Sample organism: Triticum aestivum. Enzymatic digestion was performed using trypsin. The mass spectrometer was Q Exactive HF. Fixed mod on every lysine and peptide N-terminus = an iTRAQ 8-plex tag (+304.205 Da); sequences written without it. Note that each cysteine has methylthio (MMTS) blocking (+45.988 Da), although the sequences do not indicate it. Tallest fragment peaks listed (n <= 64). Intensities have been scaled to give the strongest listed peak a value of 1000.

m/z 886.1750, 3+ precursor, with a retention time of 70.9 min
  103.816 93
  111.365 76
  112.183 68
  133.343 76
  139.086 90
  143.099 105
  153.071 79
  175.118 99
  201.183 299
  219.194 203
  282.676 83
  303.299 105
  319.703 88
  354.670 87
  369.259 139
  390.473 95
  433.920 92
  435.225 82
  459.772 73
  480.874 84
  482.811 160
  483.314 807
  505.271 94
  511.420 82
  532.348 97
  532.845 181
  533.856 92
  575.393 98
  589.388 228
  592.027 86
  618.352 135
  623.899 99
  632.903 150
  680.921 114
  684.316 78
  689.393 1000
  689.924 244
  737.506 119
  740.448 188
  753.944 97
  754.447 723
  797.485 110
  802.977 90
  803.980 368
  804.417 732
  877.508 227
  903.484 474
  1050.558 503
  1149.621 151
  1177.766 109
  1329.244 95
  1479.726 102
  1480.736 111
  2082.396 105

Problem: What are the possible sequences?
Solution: KLDVLSNEVFVN[Deamidated]ALVSSGR (0.99)

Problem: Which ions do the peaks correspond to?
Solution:
175.118,y1+
505.271,y5+
618.352,y6+
689.393,y7+
804.417,y8+
903.484,y9+
1050.558,y10+
1149.621,y11+
1479.726,y14+
737.506,b1+
369.259,b1++
483.314,b3++
532.845,b4++
1177.766,b5+
589.388,b5++
632.903,b6++
689.924,b7++
754.447,b8++
803.980,b9++
877.508,b10++
623.899,b6-H2O++
680.921,b7-H2O++
1480.736,y14+ M+1

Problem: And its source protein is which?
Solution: Fructose-1,6-bisphosphatase, cytosolic (CFC21_037065, A0A9R1G0Q2), residues 75 to 93 (shared; other genes: 1).

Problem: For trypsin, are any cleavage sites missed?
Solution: Missed sites: 1, after K1.